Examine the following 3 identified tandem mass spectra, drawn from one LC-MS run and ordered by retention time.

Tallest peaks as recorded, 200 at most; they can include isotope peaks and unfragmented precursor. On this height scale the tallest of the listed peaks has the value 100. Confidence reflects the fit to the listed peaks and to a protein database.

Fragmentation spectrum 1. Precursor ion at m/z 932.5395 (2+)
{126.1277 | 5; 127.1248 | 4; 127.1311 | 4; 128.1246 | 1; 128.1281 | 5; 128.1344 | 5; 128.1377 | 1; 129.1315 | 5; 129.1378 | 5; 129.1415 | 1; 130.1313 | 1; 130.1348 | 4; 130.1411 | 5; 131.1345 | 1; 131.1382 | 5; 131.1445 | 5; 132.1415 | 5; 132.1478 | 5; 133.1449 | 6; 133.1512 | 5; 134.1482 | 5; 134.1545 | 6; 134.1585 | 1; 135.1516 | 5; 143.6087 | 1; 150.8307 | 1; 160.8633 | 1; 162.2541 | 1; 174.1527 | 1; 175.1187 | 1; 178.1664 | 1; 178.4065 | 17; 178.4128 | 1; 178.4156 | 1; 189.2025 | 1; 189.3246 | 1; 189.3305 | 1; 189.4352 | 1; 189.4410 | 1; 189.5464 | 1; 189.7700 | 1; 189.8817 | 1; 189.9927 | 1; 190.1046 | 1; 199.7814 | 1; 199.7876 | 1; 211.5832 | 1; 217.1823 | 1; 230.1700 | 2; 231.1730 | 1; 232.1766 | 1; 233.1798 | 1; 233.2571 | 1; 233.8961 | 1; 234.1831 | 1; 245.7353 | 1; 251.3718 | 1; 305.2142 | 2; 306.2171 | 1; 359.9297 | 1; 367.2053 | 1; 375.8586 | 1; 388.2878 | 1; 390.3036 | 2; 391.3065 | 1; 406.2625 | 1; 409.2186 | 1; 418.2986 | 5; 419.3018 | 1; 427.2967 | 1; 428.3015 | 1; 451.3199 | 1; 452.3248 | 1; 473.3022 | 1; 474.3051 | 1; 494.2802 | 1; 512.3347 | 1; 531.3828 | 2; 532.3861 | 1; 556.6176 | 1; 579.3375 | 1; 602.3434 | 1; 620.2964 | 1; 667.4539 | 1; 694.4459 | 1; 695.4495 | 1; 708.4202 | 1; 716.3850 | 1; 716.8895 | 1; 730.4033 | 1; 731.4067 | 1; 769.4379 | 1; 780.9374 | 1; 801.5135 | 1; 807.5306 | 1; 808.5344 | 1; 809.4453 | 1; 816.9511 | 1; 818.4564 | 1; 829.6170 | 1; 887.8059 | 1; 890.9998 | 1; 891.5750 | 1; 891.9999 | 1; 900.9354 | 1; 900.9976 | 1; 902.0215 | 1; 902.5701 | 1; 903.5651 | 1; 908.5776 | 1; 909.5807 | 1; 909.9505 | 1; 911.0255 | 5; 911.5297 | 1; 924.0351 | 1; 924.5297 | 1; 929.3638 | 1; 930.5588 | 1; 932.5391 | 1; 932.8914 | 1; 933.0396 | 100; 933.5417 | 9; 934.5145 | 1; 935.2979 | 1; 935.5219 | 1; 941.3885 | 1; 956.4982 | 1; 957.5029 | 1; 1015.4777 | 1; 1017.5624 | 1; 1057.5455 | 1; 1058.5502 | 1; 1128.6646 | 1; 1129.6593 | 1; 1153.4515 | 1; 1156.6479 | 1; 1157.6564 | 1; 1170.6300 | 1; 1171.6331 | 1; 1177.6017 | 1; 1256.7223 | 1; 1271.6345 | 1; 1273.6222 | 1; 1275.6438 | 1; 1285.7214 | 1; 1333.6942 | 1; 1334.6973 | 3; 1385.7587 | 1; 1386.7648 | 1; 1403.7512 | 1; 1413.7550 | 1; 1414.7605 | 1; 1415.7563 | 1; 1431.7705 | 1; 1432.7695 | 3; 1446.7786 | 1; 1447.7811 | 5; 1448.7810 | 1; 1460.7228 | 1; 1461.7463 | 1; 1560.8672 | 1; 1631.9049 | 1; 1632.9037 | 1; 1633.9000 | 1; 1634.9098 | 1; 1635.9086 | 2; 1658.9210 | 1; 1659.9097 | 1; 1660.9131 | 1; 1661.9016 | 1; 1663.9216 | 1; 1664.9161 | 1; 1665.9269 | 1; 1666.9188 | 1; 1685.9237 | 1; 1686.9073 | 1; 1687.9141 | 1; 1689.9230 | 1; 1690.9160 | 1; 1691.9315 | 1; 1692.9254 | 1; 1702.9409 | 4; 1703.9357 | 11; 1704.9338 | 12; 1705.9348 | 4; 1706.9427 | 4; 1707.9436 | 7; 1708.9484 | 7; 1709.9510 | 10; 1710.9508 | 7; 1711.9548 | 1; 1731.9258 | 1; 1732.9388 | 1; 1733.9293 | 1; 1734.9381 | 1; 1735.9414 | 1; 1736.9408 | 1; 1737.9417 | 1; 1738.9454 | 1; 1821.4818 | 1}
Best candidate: [TMTpro]-ILYLTPEQEK[TMTpro] + a sodium ion in place of a proton (+21.982 Da) (site open) (prob. 90%)
Observed mass: 1863.064 Da
Fragment matches:
| m/z | ion |
|---|---|
| 451.3199 | y1 |
| 602.3434 | y2 |
| 730.4033 | y3 |
| 956.4982 | y5 |
| 1057.5455 | y6 |
| 1170.6300 | y7 |
| 1333.6942 | y8 |
| 1446.7786 | y9 |
| 418.2986 | b1 |
| 531.3828 | b2 |
| 694.4459 | b3 |
| 807.5306 | b4 |
| 908.5776 | b5 |
| 1413.7550 | b9 |
| 390.3036 | a1 |
| 1385.7587 | a9 |
| 932.5391 | precursor^2 |
| 305.2142 | whole tag |
| 126.1277 | reporter ion |
| 127.1248 | reporter ion |
| 127.1311 | reporter ion |
| 128.1246 | reporter ion |
| 128.1281 | reporter ion |
| 128.1344 | reporter ion |
| 128.1377 | reporter ion |
| 129.1315 | reporter ion |
| 129.1378 | reporter ion |
| 129.1415 | reporter ion |
| 130.1313 | reporter ion |
| 130.1348 | reporter ion |
| 130.1411 | reporter ion |
| 131.1345 | reporter ion |
| 131.1382 | reporter ion |
| 131.1445 | reporter ion |
| 132.1415 | reporter ion |
| 132.1478 | reporter ion |
| 133.1449 | reporter ion |
| 133.1512 | reporter ion |
| 134.1482 | reporter ion |
| 134.1545 | reporter ion |
| 134.1585 | reporter ion |
| 135.1516 | reporter ion |
| 306.2171 | whole tag M+1 |
| 391.3065 | a1 M+1 |
| 419.3018 | b1 M+1 |
| 452.3248 | y1 M+1 |
| 532.3861 | b2 M+1 |
| 695.4495 | b3 M+1 |
| 731.4067 | y3 M+1 |
| 909.5807 | b5 M+1 |
| 957.5029 | y5 M+1 |
| 1058.5502 | y6 M+1 |
| 1171.6331 | y7 M+1 |

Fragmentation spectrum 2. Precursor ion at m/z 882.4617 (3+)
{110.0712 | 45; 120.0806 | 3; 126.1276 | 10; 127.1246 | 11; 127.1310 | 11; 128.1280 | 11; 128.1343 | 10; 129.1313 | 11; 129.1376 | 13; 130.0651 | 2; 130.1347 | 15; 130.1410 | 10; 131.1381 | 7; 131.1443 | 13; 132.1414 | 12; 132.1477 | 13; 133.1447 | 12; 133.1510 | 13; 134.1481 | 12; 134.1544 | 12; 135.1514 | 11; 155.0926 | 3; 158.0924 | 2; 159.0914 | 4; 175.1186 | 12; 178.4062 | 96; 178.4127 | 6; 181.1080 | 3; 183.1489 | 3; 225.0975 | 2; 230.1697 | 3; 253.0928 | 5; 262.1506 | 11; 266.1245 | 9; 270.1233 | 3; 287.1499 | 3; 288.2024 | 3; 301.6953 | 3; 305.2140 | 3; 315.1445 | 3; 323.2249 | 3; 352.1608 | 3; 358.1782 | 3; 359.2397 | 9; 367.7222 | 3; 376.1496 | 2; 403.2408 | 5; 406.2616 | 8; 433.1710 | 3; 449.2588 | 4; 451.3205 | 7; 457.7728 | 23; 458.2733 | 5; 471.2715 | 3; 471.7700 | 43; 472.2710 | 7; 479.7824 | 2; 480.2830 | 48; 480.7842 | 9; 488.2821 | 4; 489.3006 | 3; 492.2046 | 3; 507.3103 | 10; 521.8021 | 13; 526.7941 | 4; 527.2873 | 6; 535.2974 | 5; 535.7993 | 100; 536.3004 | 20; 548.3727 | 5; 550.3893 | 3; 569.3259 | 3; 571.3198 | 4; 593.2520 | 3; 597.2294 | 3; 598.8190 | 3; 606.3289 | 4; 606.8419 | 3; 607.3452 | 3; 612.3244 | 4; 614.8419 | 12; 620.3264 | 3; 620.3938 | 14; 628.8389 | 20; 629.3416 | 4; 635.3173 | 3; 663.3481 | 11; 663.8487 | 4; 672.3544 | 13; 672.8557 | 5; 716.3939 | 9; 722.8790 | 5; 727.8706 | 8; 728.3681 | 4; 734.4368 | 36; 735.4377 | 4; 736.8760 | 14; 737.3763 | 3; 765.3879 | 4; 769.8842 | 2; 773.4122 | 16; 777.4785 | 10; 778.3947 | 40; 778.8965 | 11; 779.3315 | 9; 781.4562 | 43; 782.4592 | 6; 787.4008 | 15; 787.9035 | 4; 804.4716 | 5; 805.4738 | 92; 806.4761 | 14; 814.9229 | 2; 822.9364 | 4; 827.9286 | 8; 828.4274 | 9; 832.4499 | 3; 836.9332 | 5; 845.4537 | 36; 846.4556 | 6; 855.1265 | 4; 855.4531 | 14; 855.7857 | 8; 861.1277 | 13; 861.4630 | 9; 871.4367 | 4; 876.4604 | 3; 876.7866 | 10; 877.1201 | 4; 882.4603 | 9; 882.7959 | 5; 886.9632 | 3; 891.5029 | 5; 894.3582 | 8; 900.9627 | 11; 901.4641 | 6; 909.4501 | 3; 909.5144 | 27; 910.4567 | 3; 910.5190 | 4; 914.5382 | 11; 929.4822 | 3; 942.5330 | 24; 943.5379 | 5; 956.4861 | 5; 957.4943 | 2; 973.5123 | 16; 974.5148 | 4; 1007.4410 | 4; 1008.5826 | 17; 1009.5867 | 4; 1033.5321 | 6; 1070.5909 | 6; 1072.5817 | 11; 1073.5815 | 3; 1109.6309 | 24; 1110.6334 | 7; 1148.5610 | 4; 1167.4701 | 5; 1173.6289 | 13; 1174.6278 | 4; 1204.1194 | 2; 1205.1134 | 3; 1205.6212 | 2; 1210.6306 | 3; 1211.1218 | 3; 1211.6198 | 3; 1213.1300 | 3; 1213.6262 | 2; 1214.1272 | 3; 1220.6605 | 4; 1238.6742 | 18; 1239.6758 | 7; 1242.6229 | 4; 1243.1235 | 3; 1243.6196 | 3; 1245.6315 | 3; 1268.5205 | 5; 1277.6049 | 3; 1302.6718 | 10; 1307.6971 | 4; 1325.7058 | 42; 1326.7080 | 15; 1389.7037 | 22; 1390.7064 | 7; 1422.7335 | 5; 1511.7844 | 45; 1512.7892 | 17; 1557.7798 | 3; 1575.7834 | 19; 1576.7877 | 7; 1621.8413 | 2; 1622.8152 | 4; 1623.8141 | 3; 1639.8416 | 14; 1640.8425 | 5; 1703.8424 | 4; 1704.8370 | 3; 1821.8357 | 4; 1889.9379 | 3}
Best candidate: [TMTpro]-TTINAHQWSETVQPIM[Oxidation]EALR (prob. 98%)
Formula: C109[13C]7H186N30[15N]2O36S
Calculated monoisotopic mass: 2644.3604 Da
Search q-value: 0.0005
Observed mass: 2644.363 Da
Order taken from the database: P14-I15
Fragment matches:
| m/z | ion |
|---|---|
| 175.1186 | y1 |
| 288.2024 | y2 |
| 359.2397 | y3 |
| 488.2821 | y4 |
| 635.3173 | y5 |
| 845.4537 | y7 |
| 973.5123 | y8 |
| 1072.5817 | y9 |
| 1173.6289 | y10 |
| 1302.6718 | y11 |
| 1389.7037 | y12 |
| 1575.7834 | y13 |
| 1703.8424 | y14 |
| 406.2616 | b1 |
| 507.3103 | b2 |
| 620.3938 | b3 |
| 734.4368 | b4 |
| 805.4738 | b5 |
| 942.5330 | b6 |
| 471.7700 | b6^2 |
| 1070.5909 | b7 |
| 535.7993 | b7^2 |
| 628.8389 | b8^2 |
| 672.3544 | b9^2 |
| 736.8760 | b10^2 |
| 787.4008 | b11^2 |
| 836.9332 | b12^2 |
| 900.9627 | b13^2 |
| 158.0924 | y1-NH3 |
| 571.3198 | y5-CH4SO |
| 781.4562 | y7-CH4SO |
| 909.5144 | y8-CH4SO |
| 1008.5826 | y9-CH4SO |
| 1109.6309 | y10-CH4SO |
| 1238.6742 | y11-CH4SO |
| 1325.7058 | y12-CH4SO |
| 1511.7844 | y13-CH4SO |
| 1557.7798 | y13-H2O |
| 1639.8416 | y14-CH4SO |
| 489.3006 | b2-H2O |
| 526.7941 | b7-H2O^2 |
| 527.2873 | b7-NH3^2 |
| 620.3264 | b8-NH3^2 |
| 663.3481 | b9-H2O^2 |
| 727.8706 | b10-H2O^2 |
| 778.3947 | b11-H2O^2 |
| 827.9286 | b12-H2O^2 |
| 777.4785 | a5 |
| 914.5382 | a6 |
| 861.1277 | precursor-CH4SO^3 |
| 876.4604 | precursor-H2O^3 |
| 876.7866 | precursor-NH3^3 |
| 882.4603 | precursor^3 |
| 266.1245 | internal-HQ |
| 287.1499 | internal-QW-CO |
| 315.1445 | internal-QW |
| 358.1782 | internal-PIM[Oxidation] |
| 110.0712 | H immonium |
| 159.0914 | W immonium |
| 305.2140 | whole tag |
| 126.1276 | reporter ion |
| 127.1246 | reporter ion |
| 127.1310 | reporter ion |
| 128.1280 | reporter ion |
| 128.1343 | reporter ion |
| 129.1313 | reporter ion |
| 129.1376 | reporter ion |
| 130.1347 | reporter ion |
| 130.1410 | reporter ion |
| 131.1381 | reporter ion |
| 131.1443 | reporter ion |
| 132.1414 | reporter ion |
| 132.1477 | reporter ion |
| 133.1447 | reporter ion |
| 133.1510 | reporter ion |
| 134.1481 | reporter ion |
| 134.1544 | reporter ion |
| 135.1514 | reporter ion |
| 472.2710 | b6^2 M+1 |
| 536.3004 | b7^2 M+1 |
| 629.3416 | b8^2 M+1 |
| 663.8487 | b9-H2O^2 M+1 |
| 672.8557 | b9^2 M+1 |
| 728.3681 | b10-H2O^2 M+1 |
| 735.4377 | b4 M+1 |
| 737.3763 | b10^2 M+1 |
| 778.8965 | b11-H2O^2 M+1 |
| 782.4592 | y7-CH4SO M+1 |
| 787.9035 | b11^2 M+1 |
| 806.4761 | b5 M+1 |
| 828.4274 | b12-H2O^2 M+1 |
| 846.4556 | y7 M+1 |
| 861.4630 | precursor-CH4SO^3 M+1 |
| 877.1201 | precursor-NH3^3 M+1 |
| 882.7959 | precursor^3 M+1 |
| 901.4641 | b13^2 M+1 |
| 910.5190 | y8-CH4SO M+1 |
| 943.5379 | b6 M+1 |
| 974.5148 | y8 M+1 |
| 1009.5867 | y9-CH4SO M+1 |
| 1073.5815 | y9 M+1 |
| 1110.6334 | y10-CH4SO M+1 |
| 1174.6278 | y10 M+1 |
| 1239.6758 | y11-CH4SO M+1 |
| 1326.7080 | y12-CH4SO M+1 |
| 1390.7064 | y12 M+1 |
| 1512.7892 | y13-CH4SO M+1 |
| 1576.7877 | y13 M+1 |
| 1640.8425 | y14-CH4SO M+1 |
| 1704.8370 | y14 M+1 |

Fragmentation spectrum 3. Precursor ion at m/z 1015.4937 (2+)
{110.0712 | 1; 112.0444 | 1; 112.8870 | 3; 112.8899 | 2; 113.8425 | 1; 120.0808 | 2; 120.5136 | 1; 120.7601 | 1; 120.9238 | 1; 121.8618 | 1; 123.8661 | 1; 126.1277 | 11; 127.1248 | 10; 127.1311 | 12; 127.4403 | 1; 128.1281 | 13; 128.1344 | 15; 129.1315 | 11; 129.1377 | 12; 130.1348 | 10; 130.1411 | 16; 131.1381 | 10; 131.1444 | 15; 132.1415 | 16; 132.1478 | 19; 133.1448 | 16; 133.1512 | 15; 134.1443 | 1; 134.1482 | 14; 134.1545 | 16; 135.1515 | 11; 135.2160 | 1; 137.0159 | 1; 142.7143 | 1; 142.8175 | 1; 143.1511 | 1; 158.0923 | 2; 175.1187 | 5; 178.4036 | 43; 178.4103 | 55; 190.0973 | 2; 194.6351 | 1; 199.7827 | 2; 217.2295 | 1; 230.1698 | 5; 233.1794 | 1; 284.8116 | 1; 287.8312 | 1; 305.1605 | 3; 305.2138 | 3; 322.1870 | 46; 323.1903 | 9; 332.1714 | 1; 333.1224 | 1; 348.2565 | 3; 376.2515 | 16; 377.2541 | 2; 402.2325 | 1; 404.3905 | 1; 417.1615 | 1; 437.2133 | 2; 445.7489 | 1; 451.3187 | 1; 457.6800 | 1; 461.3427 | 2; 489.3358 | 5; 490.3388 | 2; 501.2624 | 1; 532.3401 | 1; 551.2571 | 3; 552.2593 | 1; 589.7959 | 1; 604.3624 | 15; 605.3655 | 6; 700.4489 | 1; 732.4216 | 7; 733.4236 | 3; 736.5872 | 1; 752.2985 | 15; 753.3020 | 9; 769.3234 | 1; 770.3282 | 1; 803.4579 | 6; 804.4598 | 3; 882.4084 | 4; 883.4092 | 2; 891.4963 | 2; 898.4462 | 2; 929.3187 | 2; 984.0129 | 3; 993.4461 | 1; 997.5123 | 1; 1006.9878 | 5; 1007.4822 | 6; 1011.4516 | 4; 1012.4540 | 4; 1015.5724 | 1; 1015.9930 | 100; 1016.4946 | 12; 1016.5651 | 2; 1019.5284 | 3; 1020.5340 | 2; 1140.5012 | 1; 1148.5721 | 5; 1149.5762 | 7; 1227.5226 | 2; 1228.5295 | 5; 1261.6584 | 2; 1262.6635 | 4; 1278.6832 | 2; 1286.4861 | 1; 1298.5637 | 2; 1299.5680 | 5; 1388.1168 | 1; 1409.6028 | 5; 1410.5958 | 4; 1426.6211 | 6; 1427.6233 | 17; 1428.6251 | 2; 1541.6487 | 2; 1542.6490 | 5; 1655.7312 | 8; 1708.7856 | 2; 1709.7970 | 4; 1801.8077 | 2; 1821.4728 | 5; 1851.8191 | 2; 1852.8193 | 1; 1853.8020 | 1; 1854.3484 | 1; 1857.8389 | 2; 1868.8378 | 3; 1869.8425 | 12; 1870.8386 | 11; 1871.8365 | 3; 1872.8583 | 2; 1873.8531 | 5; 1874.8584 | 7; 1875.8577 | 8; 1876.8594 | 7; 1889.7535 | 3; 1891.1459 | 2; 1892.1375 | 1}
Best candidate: [TMTpro]-ALDQASEEIW[Dioxidation]NDFR (prob. 90%)
Formula: C82[13C]7H133N21[15N]2O31
Calculated monoisotopic mass: 2028.9713 Da
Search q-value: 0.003
Observed mass: 2028.973 Da
Order taken from the database: none
Fragment matches:
| m/z | ion |
|---|---|
| 175.1187 | y1 |
| 322.1870 | y2 |
| 437.2133 | y3 |
| 551.2571 | y4 |
| 769.3234 | y5 |
| 882.4084 | y6 |
| 1011.4516 | y7 |
| 1140.5012 | y8 |
| 1227.5226 | y9 |
| 1298.5637 | y10 |
| 1426.6211 | y11 |
| 1541.6487 | y12 |
| 376.2515 | b1 |
| 489.3358 | b2 |
| 604.3624 | b3 |
| 732.4216 | b4 |
| 803.4579 | b5 |
| 1019.5284 | b7 |
| 1148.5721 | b8 |
| 1261.6584 | b9 |
| 1708.7856 | b12 |
| 158.0923 | y1-NH3 |
| 305.1605 | y2-NH3 |
| 752.2985 | y5-NH3 |
| 993.4461 | y7-H2O |
| 1409.6028 | y11-NH3 |
| 348.2565 | a1 |
| 461.3427 | a2 |
| 1006.9878 | precursor-NH3^2 |
| 417.1615 | internal-ASEE |
| 120.0808 | F immonium |
| 305.2138 | whole tag |
| 126.1277 | reporter ion |
| 127.1248 | reporter ion |
| 127.1311 | reporter ion |
| 128.1281 | reporter ion |
| 128.1344 | reporter ion |
| 129.1315 | reporter ion |
| 129.1377 | reporter ion |
| 130.1348 | reporter ion |
| 130.1411 | reporter ion |
| 131.1381 | reporter ion |
| 131.1444 | reporter ion |
| 132.1415 | reporter ion |
| 132.1478 | reporter ion |
| 133.1448 | reporter ion |
| 133.1512 | reporter ion |
| 134.1443 | reporter ion |
| 134.1482 | reporter ion |
| 134.1545 | reporter ion |
| 135.1515 | reporter ion |
| 323.1903 | y2 M+1 |
| 377.2541 | b1 M+1 |
| 490.3388 | b2 M+1 |
| 552.2593 | y4 M+1 |
| 605.3655 | b3 M+1 |
| 733.4236 | b4 M+1 |
| 753.3020 | y5-NH3 M+1 |
| 770.3282 | y5 M+1 |
| 804.4598 | b5 M+1 |
| 883.4092 | y6 M+1 |
| 1007.4822 | precursor-NH3^2 M+1 |
| 1012.4540 | y7 M+1 |
| 1020.5340 | b7 M+1 |
| 1149.5762 | b8 M+1 |
| 1410.5958 | y11-NH3 M+1 |

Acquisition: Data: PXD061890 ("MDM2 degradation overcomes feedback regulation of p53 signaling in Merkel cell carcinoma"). The biological source of the sample is Homo sapiens. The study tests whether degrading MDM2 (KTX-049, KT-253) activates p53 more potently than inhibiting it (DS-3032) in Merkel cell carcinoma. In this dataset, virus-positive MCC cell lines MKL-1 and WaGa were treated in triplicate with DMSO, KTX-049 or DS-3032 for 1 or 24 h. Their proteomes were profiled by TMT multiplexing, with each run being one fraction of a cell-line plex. The digesting enzyme was trypsin. MS2 spectra: HCD, acquired on Orbitrap Fusion Lumos.